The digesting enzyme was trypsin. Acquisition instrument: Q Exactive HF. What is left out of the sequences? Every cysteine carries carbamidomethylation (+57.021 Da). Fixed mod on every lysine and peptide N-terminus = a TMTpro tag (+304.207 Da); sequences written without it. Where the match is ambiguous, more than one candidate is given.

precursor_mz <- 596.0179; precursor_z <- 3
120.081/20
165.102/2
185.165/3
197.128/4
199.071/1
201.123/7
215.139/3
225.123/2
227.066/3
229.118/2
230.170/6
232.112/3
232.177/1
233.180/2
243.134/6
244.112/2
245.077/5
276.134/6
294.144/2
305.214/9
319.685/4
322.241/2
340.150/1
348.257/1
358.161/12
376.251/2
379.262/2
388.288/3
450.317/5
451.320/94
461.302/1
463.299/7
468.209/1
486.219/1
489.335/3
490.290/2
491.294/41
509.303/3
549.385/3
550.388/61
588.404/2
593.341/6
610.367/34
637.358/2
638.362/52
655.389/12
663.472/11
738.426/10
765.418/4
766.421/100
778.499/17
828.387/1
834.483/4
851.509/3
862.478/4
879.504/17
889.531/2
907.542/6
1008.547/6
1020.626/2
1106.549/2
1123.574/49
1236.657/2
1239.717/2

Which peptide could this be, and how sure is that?
WFQLEDLVK
Confidence: very high, 99%

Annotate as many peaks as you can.
ion	m/z
immonium F	120.081
DL-CO internal	201.123
LE-CO internal	215.139
LE-H2O internal	225.123
ED-H2O internal	227.066
DL internal	229.118
LE internal	243.134
ED internal	245.077
FQ internal	276.134
intact tag	305.214
LED-H2O internal	340.150
LED internal	358.161
y1+	451.320
a1+	463.299
QLED internal	486.219
b1+	491.294
y2+	550.388
a2+	610.367
b2+	638.362
y3+	663.472
a3+	738.426
b3+	766.421
y4+	778.499
a4+	851.509
b4-NH3+	862.478
b4+	879.504
y5-H2O+	889.531
y5+	907.542
b5+	1008.547
y6+	1020.626
b6-NH3+	1106.549
b6+	1123.574
b7+	1236.657

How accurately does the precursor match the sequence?
With a calculated m/z of 596.0180, the error comes to -0.2 ppm.

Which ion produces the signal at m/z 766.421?
What appears at m/z 766.421 is b3+, namely the first 3 residues (WFQ), charge 1+.